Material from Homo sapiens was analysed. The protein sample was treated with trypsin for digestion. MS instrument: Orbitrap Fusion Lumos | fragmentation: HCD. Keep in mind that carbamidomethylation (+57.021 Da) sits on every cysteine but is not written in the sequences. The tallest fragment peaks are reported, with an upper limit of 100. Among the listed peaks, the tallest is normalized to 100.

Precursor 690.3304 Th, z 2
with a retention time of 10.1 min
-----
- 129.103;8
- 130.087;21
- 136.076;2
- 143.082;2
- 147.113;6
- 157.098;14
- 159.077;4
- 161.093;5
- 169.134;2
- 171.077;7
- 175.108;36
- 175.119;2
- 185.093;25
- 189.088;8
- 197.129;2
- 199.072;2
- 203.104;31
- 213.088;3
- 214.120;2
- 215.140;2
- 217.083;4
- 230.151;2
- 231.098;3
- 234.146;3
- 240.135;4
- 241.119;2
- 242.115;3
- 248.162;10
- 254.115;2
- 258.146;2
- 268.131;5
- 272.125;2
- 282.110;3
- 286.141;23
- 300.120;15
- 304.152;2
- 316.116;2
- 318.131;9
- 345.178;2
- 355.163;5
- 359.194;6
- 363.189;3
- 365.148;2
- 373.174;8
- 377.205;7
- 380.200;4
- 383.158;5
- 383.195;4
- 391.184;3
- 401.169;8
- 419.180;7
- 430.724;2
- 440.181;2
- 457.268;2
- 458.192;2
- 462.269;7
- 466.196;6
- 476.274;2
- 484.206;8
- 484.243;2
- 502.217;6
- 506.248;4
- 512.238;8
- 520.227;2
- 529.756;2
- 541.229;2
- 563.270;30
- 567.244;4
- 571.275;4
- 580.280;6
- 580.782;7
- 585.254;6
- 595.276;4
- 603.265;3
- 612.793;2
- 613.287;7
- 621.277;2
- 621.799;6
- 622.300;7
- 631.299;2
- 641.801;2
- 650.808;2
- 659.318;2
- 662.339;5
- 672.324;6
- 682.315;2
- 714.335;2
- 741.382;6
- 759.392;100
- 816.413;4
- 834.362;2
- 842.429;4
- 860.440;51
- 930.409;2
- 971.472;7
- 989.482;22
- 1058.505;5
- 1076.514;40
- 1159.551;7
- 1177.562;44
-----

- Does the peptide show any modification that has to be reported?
  No, none.

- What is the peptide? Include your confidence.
  TTTSETPVGEETK
Confidence: 99%

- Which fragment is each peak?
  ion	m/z
y1	147.113
y2	248.162
y3	377.205
y4	506.248
y5	563.270
y6	662.339
y7	759.392
y7++	380.200
y8	860.440
y8++	430.724
y9	989.482
y10	1076.514
y11	1177.562
b2	203.104
b3	304.152
b4	391.184
b5	520.227
b6	621.277
y1-H2O	129.103
y1-NH3	130.087
y2-H2O	230.151
y3-H2O	359.194
y7-H2O	741.382
y8-H2O	842.429
y9-H2O	971.472
y10-H2O	1058.505
y10-H2O++	529.756
y11-H2O	1159.551
y11-H2O++	580.280
y12-NH3++	631.299
b2-H2O	185.093
b3-H2O	286.141
b4-H2O	373.174
b5-H2O	502.217
b6-H2O	603.265
a2	175.108
a4	363.189
internal VG	157.098
internal TS-CO	161.093
internal PV-CO	169.134
internal TS-H2O	171.077
internal TS	189.088
internal PV	197.129
internal SE-H2O	199.072
internal ET-H2O	213.088
internal SE	217.083
internal ET	231.098
internal TSE-H2O	300.120
internal GEE	316.116
internal TSE	318.131
internal PVGE	383.195
internal TTSE	419.180
internal PVGEE	512.238
internal PVGEET	613.287
y11-H2O++ M+1	580.782